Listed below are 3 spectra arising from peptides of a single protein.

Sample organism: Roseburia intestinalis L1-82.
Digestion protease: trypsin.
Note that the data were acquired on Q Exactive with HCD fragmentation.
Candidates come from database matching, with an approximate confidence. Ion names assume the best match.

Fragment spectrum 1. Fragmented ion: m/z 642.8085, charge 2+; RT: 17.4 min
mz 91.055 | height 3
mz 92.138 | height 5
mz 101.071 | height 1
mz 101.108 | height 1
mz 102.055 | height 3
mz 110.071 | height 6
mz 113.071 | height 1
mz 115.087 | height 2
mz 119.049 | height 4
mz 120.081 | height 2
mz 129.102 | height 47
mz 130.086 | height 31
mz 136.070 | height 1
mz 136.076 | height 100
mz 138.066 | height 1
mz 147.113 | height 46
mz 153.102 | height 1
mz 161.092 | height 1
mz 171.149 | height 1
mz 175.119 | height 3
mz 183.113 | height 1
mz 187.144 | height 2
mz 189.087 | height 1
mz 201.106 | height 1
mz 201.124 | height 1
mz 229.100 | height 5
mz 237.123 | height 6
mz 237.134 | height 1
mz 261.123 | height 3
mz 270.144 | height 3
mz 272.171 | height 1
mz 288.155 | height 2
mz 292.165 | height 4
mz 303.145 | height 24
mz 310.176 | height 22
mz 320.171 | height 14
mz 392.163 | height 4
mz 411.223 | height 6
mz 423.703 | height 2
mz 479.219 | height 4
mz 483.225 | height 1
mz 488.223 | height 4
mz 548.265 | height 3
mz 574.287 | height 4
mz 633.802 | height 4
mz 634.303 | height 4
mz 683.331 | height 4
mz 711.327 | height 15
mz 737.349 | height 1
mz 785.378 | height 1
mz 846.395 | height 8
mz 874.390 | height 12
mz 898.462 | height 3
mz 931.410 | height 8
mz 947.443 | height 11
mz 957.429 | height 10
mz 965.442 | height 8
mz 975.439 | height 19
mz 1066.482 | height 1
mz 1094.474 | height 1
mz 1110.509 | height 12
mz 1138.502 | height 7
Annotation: y1 = 147.113 | y2 = 310.176 | y3 = 411.223 | y4 = 574.287 | y5 = 737.349 | y7 = 965.442 | y7++ = 483.225 | b2 = 320.171 | b4 = 548.265 | b5 = 711.327 | b6 = 874.390 | b7 = 975.439 | b7++ = 488.223 | b8 = 1138.502 | y1-H2O = 129.102 | y1-NH3 = 130.086 | y2-H2O = 292.165 | b2-NH3 = 303.145 | b7-H2O = 957.429 | b7-H2O++ = 479.219 | a5 = 683.331 | a6 = 846.395 | a7 = 947.443 | a8 = 1110.509 | parent-H2O++ = 633.802 | internal-PM-CO = 201.106 | internal-PM = 229.100 | internal-PMY = 392.163 | Imm-K = 101.108 | Imm-Y = 136.076 | parent-H2O++ iso1 = 634.303
Best candidate: YRPMYYTYK
Conf.: confident, 99%

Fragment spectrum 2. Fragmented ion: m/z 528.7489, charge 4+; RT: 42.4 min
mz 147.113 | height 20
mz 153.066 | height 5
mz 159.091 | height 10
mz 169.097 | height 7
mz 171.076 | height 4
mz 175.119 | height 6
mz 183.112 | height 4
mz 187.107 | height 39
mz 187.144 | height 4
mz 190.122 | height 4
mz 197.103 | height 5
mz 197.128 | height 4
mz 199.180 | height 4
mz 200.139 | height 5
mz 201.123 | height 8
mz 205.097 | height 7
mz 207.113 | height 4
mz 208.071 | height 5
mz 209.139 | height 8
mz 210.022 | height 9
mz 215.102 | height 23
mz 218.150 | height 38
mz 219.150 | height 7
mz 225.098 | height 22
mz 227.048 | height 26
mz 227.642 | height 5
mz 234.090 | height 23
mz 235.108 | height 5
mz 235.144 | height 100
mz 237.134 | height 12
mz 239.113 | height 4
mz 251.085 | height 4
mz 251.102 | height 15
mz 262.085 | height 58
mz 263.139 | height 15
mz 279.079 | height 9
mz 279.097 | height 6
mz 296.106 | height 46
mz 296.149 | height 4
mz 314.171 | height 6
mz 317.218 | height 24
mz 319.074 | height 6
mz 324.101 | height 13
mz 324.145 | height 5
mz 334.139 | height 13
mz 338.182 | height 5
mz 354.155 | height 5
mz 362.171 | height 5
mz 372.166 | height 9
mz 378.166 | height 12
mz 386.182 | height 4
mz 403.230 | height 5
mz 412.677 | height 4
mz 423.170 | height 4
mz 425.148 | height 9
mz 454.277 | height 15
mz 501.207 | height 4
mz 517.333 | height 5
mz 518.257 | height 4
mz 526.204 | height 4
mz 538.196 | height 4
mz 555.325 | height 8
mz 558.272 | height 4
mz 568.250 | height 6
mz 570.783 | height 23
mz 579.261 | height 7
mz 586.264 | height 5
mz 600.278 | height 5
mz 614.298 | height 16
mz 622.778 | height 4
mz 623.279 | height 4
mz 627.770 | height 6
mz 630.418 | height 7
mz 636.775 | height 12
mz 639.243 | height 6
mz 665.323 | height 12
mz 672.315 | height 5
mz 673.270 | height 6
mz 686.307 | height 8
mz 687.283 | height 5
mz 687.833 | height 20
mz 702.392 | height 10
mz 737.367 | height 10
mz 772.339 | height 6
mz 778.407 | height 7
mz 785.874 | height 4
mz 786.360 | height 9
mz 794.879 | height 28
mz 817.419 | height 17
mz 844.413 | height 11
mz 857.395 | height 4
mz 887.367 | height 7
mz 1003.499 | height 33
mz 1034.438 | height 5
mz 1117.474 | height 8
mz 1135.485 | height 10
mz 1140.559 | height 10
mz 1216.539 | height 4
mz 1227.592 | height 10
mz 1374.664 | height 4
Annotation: y1 = 147.113 | y2 = 218.150 | y3 = 317.218 | y4 = 454.277 | y4++ = 227.642 | y5 = 555.325 | y6 = 702.392 | y7 = 817.419 | y8 = 1003.499 | y9 = 1140.559 | y9++ = 570.783 | y10 = 1227.592 | y10++ = 614.298 | y11 = 1374.664 | y11++ = 687.833 | y12++ = 737.367 | y13++ = 794.879 | y14++ = 844.413 | b2 = 262.085 | b3 = 425.148 | b5 = 639.243 | y2-H2O = 200.139 | y2-NH3 = 201.123 | y13-H2O++ = 785.874 | y13-NH3++ = 786.360 | a2 = 234.090 | internal-VDV = 314.171 | internal-THV = 338.182 | internal-FSH-H2O = 354.155 | internal-DVF = 362.171 | internal-FSH = 372.166 | internal-YVD = 378.166 | internal-FTH = 386.182 | internal-C(cam)YV = 423.170 | internal-DFTH = 501.207 | internal-SHWD = 526.204 | internal-C(cam)YVD = 538.196 | Imm-W = 159.091
Best candidate: TC(cam)YVDVFSHWDFTHVAK
Conf.: confident, 99%

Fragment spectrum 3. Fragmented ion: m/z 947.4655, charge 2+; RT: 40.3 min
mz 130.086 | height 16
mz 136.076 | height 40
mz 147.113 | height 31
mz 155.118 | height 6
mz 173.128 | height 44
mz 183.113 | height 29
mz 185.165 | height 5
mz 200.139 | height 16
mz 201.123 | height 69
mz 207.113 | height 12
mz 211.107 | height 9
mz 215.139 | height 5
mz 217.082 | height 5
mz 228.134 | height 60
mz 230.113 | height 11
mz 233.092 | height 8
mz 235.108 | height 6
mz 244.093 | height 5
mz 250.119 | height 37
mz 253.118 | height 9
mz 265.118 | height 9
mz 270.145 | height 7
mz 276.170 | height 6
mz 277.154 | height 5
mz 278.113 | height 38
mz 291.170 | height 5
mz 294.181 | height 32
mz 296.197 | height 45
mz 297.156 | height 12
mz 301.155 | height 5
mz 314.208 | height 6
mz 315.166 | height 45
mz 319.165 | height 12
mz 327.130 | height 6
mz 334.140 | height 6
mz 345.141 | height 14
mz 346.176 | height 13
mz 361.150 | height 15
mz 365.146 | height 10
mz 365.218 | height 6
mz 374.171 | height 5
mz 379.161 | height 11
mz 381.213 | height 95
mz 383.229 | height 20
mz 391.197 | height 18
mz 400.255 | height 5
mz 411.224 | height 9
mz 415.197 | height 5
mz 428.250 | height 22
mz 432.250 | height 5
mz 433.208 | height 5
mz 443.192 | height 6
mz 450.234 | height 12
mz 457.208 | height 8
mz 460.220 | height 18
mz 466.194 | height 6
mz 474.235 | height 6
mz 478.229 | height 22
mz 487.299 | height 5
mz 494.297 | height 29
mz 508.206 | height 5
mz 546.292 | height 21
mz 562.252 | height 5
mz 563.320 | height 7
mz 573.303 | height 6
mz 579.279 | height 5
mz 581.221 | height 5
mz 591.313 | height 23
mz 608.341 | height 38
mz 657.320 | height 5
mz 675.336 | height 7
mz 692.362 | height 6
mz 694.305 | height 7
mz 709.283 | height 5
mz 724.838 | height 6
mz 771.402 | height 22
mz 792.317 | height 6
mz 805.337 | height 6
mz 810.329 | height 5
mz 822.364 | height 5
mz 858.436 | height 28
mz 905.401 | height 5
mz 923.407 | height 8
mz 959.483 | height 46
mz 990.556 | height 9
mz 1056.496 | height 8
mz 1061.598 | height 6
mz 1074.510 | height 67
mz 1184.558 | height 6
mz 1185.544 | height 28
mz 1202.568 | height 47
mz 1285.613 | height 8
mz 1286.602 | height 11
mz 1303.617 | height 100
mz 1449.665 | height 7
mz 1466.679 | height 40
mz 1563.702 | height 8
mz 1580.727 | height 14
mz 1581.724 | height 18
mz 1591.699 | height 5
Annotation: y1 = 147.113 | y2 = 294.181 | y3 = 381.213 | y4 = 494.297 | y5 = 608.341 | y6 = 771.402 | y7 = 858.436 | y8 = 959.483 | y9 = 1074.510 | y10 = 1202.568 | y11 = 1303.617 | y12 = 1466.679 | y13 = 1580.727 | b2 = 201.123 | b3 = 314.208 | b4 = 428.250 | b5 = 591.313 | b6 = 692.362 | y1-NH3 = 130.086 | y2-H2O = 276.170 | y2-NH3 = 277.154 | y9-H2O = 1056.496 | y10-H2O = 1184.558 | y10-NH3 = 1185.544 | y11-H2O = 1285.613 | y12-NH3 = 1449.665 | y12-H2O++ = 724.838 | y13-NH3 = 1563.702 | b2-H2O = 183.113 | b3-H2O = 296.197 | b4-NH3 = 411.224 | b5-H2O = 573.303 | b6-NH3 = 675.336 | a2 = 173.128 | a4 = 400.255 | a5 = 563.320 | internal-LN-CO = 200.139 | internal-SF-CO = 207.113 | internal-DT = 217.082 | internal-LN = 228.134 | internal-TQ = 230.113 | internal-SF = 235.108 | internal-QD = 244.093 | internal-NY-CO = 250.119 | internal-YT = 265.118 | internal-NY = 278.113 | internal-SLN-H2O = 297.156 | internal-SLN = 315.166 | internal-TQD-H2O = 327.130 | internal-TQD = 345.141 | internal-NYT-H2O = 361.150 | internal-SYN = 365.146 | internal-NYT = 379.161 | internal-LNY = 391.197 | internal-TSYN = 466.194 | internal-SLNY = 478.229 | internal-YTQD = 508.206 | Imm-Y = 136.076 | y13 iso1 = 1581.724
Best candidate: LSLNYTQDTSYNISFK
Conf.: confident, 99%

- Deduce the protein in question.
  Uncharacterized protein (RIL182_02464, C7GH51).

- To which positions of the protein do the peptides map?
  LSLNYTQDTSYNISFK (92-107), YRPMYYTYK (154-162), TCYVDVFSHWDFTHVAK (188-204).

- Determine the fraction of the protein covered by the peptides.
  42/204 residues (21%).